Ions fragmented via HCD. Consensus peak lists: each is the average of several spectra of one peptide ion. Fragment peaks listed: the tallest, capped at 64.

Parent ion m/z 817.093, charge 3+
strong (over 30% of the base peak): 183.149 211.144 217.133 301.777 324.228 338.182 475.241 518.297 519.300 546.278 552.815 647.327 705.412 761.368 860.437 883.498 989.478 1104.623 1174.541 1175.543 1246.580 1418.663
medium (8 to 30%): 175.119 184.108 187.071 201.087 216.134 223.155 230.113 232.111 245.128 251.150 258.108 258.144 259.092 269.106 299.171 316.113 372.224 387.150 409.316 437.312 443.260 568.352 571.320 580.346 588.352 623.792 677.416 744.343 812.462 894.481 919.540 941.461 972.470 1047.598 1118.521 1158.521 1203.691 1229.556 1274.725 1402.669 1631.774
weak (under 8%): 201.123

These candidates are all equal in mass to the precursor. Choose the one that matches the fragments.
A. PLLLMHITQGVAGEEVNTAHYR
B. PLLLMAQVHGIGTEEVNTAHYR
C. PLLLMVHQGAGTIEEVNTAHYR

Option: A; peptide: PLLLMHITQGVAGEEVNTAHYR. Per candidate, the matched b and y ions number 26 for A, 14 for B and 14 for C.

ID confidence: high, 99%
Fragment assignments:
| m/z | ion |
|---|---|
| 175.119 | y1 |
| 183.149 | a2 |
| 187.071 | internal GE |
| 211.144 | b2 |
| 217.133 | internal LM-CO |
| 223.155 | internal HI-CO |
| 230.113 | internal TQ |
| 245.128 | internal LM |
| 251.150 | internal HI |
| 258.108 | internal AGE |
| 259.092 | internal EE |
| 269.106 | internal MH |
| 316.113 | internal GEE |
| 324.228 | b3 |
| 338.182 | y2 |
| 387.150 | internal AGEE |
| 409.316 | a4 |
| 437.312 | b4 |
| 475.241 | y3 |
| 546.278 | y4 |
| 552.815 | b10(2+) |
| 568.352 | b5 |
| 623.792 | y11(2+) |
| 647.327 | y5 |
| 677.416 | a6 |
| 705.412 | b6 |
| 744.343 | y6-NH3 |
| 761.368 | y6 |
| 860.437 | y7 |
| 919.540 | b8 |
| 941.461 | y17(2+) |
| 989.478 | y8 |
| 1047.598 | b9 |
| 1104.623 | b10 |
| 1118.521 | y9 |
| 1158.521 | y10-NH3 |
| 1175.543 | y10 |
| 1203.691 | b11 |
| 1229.556 | y11-NH3 |
| 1246.580 | y11 |
| 1274.725 | b12 |
| 1402.669 | y13 |
| 1631.774 | y15 |